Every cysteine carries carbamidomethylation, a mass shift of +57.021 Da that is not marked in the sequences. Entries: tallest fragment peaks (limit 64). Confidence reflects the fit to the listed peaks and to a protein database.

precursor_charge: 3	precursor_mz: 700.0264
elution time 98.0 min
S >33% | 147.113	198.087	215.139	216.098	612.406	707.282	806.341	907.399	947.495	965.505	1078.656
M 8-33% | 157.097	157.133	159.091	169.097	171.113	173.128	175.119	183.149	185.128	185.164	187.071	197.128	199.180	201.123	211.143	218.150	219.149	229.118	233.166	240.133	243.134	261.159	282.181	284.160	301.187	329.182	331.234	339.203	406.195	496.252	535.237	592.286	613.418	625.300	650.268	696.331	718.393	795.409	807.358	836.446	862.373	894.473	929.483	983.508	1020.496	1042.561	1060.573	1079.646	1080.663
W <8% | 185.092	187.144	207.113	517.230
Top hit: ELLGAGHSVTILTVGDEGSDK, firm, 99%
Calculated monoisotopic mass: 2097.0590 Da; Error: -0.8 ppm; Cleavages seen: 10 of 20; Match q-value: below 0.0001; Measured neutral mass: 2097.057 Da; Residues the ladder does not order: E1-L2, L3-T10, G18-D20
Labelled peaks: 147.113 -> y1, 215.139 -> a2, 243.134 -> b2, 406.195 -> y4, 517.230 -> y5-H2O, 535.237 -> y5, 650.268 -> y6, 707.282 -> y7, 806.341 -> y8, 907.399 -> y9, 947.495 -> b10-H2O, 965.505 -> b10, 1020.496 -> y10, 1060.573 -> b11-H2O
Likely co-fragmented peptide: EHAPVALGASGAAAVVAESYAR (3+, m/z 699.69): 175.119 -> y1, 496.252 -> y4, 696.331 -> y6, 718.393 -> b7, 894.473 -> y8

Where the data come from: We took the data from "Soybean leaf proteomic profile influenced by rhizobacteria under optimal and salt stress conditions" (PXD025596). Species: Glycine max. Soybean seeds were inoculated with the rhizobacteria Rhizobium sp. SL42, Hydrogenophaga sp. SL48, or both, with or without Bradyrhizobium japonicum, and grown under optimal or 150 mM NaCl conditions. Leaf proteomes were compared between inoculated and control plants to study growth promotion and salt stress responses. Proteolysis: trypsin. Tandem mass spectra were obtained on Q Exactive HF.